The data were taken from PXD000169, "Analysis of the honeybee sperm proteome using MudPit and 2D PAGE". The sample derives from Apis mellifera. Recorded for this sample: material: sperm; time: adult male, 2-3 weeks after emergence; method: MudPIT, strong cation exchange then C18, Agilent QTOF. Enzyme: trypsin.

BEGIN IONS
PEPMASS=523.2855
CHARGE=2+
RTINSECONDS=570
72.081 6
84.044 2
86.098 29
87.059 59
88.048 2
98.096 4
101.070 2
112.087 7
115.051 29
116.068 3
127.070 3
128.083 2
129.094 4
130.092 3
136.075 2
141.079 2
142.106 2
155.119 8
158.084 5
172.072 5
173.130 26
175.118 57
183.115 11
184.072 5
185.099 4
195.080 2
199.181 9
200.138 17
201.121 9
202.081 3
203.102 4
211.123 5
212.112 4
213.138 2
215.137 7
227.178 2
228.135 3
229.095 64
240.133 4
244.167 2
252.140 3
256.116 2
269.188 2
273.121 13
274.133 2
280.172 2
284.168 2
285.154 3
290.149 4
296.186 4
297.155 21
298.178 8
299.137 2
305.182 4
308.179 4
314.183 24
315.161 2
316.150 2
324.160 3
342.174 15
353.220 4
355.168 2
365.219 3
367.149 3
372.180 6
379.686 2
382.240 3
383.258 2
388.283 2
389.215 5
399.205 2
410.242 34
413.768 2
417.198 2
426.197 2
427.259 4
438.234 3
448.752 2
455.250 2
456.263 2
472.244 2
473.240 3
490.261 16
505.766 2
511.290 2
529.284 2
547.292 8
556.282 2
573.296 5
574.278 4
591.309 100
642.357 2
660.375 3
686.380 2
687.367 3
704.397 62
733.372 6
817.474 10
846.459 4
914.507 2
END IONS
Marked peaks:
- 175.12: y1
- 290.15: y2
- 389.22: y3
- 490.26: y4
- 591.31: y5
- 704.40: y6
- 817.47: y7
- 115.05: b2
- 229.10: b3
- 342.17: b4
- 455.25: b5
- 273.12: y2-NH3
- 372.18: y3-NH3
- 472.24: y4-H2O
- 473.24: y4-NH3
- 573.30: y5-H2O
- 574.28: y5-NH3
- 686.38: y6-H2O
- 687.37: y6-NH3
- 914.51: y8-NH3
- 324.16: b4-H2O
- 438.23: b5-NH3
- 87.06: a2
- 314.18: a4
- 427.26: a5
- 172.07: internal GN
- 173.13: internal TV-CO
- 183.12: internal TV-H2O
- 199.18: internal LI-CO
- 200.14: internal NL-CO
- 201.12: internal TV
- 203.10: internal TT
- 215.14: internal IT
- 227.18: internal LI
- 228.14: internal NL
- 285.15: internal GNL
- 316.15: internal TVD
- 417.20: internal TTVD
- 72.08: imm V
- 86.10: imm L/I
- 112.09: imm R-NH3
Likeliest peptide: GGNLITTVDR, 99%
Mods: none | Calculated monoisotopic mass: 1044.5564 Da | Explained intensity: 74% | Cleavages seen: 8 of 9 | Protein: Cytochrome b-c1 complex subunit 2, mitochondrial (552671, A0A7M7R8Q3) | Residues: 101-110 | Taxon: Apis mellifera | Order not shown by the fragments: none